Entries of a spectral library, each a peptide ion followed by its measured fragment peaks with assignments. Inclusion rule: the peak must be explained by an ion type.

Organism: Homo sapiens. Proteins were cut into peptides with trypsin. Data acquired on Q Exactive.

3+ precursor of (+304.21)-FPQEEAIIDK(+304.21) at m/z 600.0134
259.093 186 int EE
305.214 60 intact tag
424.288 37 a1
451.319 473 y1
452.282 832 b1
484.203 93 int PQEE
555.241 24 int PQEEA
566.346 999 y2
661.421 38 y3-18
677.393 544 b3
679.430 823 y3
792.514 165 y4
806.434 231 b4
935.478 269 b5
1006.515 769 b6
1119.597 150 b7
How sure: 0.99